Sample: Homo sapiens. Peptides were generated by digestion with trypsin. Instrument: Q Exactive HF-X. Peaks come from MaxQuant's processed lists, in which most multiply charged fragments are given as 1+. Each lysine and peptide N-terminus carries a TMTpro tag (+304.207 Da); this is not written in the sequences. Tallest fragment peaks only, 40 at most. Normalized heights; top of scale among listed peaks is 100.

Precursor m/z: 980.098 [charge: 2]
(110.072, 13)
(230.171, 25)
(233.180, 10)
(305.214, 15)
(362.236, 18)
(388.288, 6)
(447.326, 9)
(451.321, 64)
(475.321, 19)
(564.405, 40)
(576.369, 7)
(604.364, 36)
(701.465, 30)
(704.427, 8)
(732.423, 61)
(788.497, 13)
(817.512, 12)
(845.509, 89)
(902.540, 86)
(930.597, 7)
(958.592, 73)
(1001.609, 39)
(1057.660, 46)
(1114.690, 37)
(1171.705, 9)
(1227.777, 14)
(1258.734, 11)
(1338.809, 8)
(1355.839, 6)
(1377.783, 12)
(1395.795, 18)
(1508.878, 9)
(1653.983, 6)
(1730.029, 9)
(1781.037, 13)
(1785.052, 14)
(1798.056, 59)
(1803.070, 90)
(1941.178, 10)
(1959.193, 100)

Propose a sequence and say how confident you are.
GLEQLLVGGSHLK
P(correct): 0.99

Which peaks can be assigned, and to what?
451.321 is y1; 564.405 is y2; 701.465 is y3; 788.497 is y4; 902.540 is y6; 1001.609 is y7; 1227.777 is y9; 1355.839 is y10; 362.236 is b1; 475.321 is b2; 604.364 is b3; 732.423 is b4; 845.509 is b5; 958.592 is b6; 1057.660 is b7; 1114.690 is b8; 1171.705 is b9; 1258.734 is b10; 1395.795 is b11; 1508.878 is b12; 1338.809 is y10-NH3; 1377.783 is b11-H2O; 447.326 is a2; 576.369 is a3; 704.427 is a4; 817.512 is a5; 930.597 is a6; 1959.193 is p; 110.072 is immonium H; 305.214 is whole tag

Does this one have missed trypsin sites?
No missed cleavages.

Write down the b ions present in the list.
b1, b2, b3, b4, b5, b6, b7, b8, b9, b10, b11 and b12.

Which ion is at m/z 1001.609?
The signal at m/z 1001.609 corresponds to y7, namely the last 7 residues (VGGSHLK), charge 1+.